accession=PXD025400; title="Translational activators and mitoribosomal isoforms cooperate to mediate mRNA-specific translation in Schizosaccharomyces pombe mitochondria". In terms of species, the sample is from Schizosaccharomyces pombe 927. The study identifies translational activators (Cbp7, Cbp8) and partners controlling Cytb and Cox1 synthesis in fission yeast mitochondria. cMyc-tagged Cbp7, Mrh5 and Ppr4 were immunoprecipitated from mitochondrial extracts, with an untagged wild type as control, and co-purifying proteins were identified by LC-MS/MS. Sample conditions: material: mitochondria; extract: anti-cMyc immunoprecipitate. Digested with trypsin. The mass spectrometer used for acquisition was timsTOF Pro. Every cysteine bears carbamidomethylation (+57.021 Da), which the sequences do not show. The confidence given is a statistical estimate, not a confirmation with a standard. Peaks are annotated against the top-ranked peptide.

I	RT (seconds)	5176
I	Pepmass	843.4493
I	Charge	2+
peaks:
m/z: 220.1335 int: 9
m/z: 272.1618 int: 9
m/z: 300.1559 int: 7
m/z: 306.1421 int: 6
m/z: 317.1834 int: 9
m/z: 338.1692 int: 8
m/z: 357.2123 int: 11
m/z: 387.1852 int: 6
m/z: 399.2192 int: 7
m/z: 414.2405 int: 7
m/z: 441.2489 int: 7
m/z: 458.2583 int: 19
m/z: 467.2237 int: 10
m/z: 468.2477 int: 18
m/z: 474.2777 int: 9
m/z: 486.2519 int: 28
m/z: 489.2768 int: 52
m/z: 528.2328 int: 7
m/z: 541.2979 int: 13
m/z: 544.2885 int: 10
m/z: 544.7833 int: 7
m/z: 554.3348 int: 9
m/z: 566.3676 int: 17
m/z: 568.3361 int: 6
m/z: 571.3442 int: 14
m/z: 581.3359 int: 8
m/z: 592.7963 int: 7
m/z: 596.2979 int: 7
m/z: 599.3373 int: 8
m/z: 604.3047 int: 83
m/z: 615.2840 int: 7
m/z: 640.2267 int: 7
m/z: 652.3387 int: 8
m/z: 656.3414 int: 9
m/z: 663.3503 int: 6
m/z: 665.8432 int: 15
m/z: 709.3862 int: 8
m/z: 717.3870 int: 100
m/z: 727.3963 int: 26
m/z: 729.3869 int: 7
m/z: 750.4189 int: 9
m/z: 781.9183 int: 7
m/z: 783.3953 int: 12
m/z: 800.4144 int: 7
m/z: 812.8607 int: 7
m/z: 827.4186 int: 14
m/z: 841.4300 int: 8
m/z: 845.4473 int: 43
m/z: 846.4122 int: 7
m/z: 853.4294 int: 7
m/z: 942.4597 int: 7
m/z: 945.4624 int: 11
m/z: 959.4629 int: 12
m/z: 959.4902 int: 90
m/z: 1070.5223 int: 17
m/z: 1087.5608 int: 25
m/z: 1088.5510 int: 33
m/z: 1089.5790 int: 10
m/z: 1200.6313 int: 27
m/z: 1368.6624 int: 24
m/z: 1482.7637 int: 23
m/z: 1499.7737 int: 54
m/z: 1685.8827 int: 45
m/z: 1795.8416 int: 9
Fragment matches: {"489.2768": "y4", "604.3047": "y5 +D", "717.3870": "y6 +I", "845.4473": "y7 +Q", "959.4902": "y8 +N", "1087.5608": "y9 +Q", "1200.6313": "y10 +L", "1499.7737": "y13 +LGE", "357.2123": "b4", "486.2519": "b5 +E", "599.3373": "b6 +L", "727.3963": "b7 +Q", "841.4300": "b8 +N", "942.4597": "y8-NH3", "1070.5223": "y9-NH3", "656.3414": "y11-H2O 2+", "1482.7637": "y13-NH3", "468.2477": "b5-H2O", "581.3359": "b6-H2O", "709.3862": "b7-H2O", "458.2583": "a5", "571.3442": "a6", "1685.8827": "prec", "300.1559": "int LGE"}
Best match: SVLGELQNQIDSNLR
Conf.: 99%
PTMs: none
Formula: C70H120N22O26
Precursor mass error: +5.7 ppm
Share of listed intensity explained: 65%
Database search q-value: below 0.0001
Organism: Schizosaccharomyces pombe
Residues the ladder does not order: S1-V2, L3-G4, S12-R15